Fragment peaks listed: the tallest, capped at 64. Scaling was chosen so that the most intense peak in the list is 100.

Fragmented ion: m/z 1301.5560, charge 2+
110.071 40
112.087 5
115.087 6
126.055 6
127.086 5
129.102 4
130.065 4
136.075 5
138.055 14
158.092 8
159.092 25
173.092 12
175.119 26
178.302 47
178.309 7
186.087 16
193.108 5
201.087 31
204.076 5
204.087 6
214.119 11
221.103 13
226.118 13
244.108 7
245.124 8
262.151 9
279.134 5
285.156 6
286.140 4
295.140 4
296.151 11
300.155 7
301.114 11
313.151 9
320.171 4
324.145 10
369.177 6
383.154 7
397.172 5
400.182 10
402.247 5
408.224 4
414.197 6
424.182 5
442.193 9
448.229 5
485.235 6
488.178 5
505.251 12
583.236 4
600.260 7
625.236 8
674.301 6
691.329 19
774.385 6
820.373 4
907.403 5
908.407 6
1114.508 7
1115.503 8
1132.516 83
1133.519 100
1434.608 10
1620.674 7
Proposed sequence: AEVNADVM[+15.9949]HWGEDPQSEWGWSR [99%]
Mods: oxidation on M8; Elemental formula: C113H156N32O38S; Calculated mass: 2601.0979 Da; Mass error: -0.2 ppm; Bond coverage: 13 of 21; Protein's organism: Scylla paramamosain; Precursor neutral mass: 2601.097 Da; Order not shown by the fragments: A1-E2, V7-D13, P14-Q15
Peak labels: 1133.519 [y9 M+1]; 1132.516 [y9]; 110.071 [imm(H)]; 201.087 [b2]; 175.119 [y1]; 159.092 [imm(W)]; 691.329 [y5]; 186.087 [internal-NA]; 226.118 [internal-PQ]; 173.092 [a2]; 505.251 [y4]; 296.151 [internal-HW-CO]; 214.119 [internal-VN]; 301.114 [internal-NAD]; 324.145 [internal-HW]; 400.182 [internal-VNAD]; 313.151 [internal-PQS]; 442.193 [internal-PQSE]; 262.151 [y2]; 245.124 [y2-NH3]; 158.092 [y1-NH3]; 1115.503 [y9-H2O M+1]; 300.155 [b3]; 600.260 [b6]; 244.108 [internal-WG]; 1114.508 [y9-H2O]; 674.301 [y5-NH3]; 485.235 [b5]; 285.156 [internal-VNA]; 414.197 [b4]; 908.407 [y7 M+1]; 488.178 [internal-WGED]; 112.087 [imm(R-NH3)]; 907.403 [y7]; 397.172 [b4-NH3]; 448.229 [y3]; 286.140 [internal-ADV]; 820.373 [y6]; 583.236 [b6-NH3]; 295.140 [internal-PQS-H2O]

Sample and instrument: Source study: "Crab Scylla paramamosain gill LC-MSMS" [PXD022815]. organism=Scylla paramamosain. Proteolysis: trypsin. Instrument = Orbitrap Fusion Lumos; fragmentation = HCD.